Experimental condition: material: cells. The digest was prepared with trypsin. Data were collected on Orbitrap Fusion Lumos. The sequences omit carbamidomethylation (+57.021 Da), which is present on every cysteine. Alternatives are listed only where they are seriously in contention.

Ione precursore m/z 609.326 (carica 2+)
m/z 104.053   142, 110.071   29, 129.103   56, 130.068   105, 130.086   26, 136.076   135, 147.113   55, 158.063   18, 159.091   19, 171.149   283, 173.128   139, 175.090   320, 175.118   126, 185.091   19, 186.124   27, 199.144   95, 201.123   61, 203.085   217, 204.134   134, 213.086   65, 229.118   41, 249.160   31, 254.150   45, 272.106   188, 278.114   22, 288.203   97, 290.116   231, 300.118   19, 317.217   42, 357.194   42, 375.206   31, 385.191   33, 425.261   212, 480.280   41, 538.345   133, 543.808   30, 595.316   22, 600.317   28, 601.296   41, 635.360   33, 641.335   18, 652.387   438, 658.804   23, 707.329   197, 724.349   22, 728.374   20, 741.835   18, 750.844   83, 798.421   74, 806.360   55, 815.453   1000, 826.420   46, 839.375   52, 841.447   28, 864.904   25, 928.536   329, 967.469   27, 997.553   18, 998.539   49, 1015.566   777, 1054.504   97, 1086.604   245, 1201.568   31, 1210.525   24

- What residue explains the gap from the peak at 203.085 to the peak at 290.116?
  Difference 87.031, in line with serine (S) (residue mass 87.032).

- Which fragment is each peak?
  imm M at 104.053 | imm H at 110.071 | imm Y at 136.076 | SL-CO internal at 173.128 | a2 at 175.090 | y1 at 175.118 | SL internal at 201.123 | b2 at 203.085 | b3-H2O at 272.106 | YN internal at 278.114 | y2 at 288.203 | b3 at 290.116 | b4-H2O at 385.191 | y3 at 425.261 | y4 at 538.345 | y9++ at 543.808 | precursor-H2O++ at 600.317 | y5-NH3 at 635.360 | y5 at 652.387 | y6-NH3 at 798.421 | y6 at 815.453 | y7 at 928.536 | y8-H2O at 997.553 | y8-NH3 at 998.539 | y8 at 1015.566 | y9 at 1086.604

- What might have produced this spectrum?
  MASLYNIHLR
Est. probability: 99%

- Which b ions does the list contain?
  b2 and b3.